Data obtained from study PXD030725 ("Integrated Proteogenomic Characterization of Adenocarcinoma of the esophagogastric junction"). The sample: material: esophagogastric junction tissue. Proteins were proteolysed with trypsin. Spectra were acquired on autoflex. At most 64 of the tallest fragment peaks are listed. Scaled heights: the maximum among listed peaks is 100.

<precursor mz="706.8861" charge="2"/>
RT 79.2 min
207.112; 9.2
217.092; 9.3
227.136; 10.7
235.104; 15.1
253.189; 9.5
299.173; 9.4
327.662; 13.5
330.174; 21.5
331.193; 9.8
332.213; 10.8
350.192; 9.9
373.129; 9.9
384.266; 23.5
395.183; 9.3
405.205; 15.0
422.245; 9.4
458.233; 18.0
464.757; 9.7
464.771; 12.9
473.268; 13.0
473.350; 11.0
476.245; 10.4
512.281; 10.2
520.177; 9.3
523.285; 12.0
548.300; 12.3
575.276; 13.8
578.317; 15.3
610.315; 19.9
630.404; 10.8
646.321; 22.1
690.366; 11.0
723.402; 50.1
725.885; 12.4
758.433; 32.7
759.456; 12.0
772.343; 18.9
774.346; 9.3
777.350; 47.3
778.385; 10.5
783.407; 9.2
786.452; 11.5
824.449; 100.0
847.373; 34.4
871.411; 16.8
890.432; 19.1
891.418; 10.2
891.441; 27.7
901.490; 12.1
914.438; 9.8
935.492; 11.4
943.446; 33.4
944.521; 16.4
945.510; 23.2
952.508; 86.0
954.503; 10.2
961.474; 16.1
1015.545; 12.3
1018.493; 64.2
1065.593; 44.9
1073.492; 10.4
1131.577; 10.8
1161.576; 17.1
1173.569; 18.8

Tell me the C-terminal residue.
Lysine, K.

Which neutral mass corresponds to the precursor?
Applying (m/z − 1.00728) × 2 yields 1411.758 Da.

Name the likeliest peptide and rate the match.
1. FSLLQTLSTQFK | high

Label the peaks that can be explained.
a2 207.112
b2 235.104
y4 523.285
y5 610.315
y6 723.402
y7 824.449
y8 952.508
y9 1065.593

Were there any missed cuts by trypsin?
It has none.

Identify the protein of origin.
Myb-binding protein 1A (MYBBP1A, Q9BQG0), residues 518 to 529.

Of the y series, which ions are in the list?
y4, y5, y6, y7, y8 and y9.

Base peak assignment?
The signal at m/z 824.449 is annotated y7: the last 7 residues (TLSTQFK), charge 1+.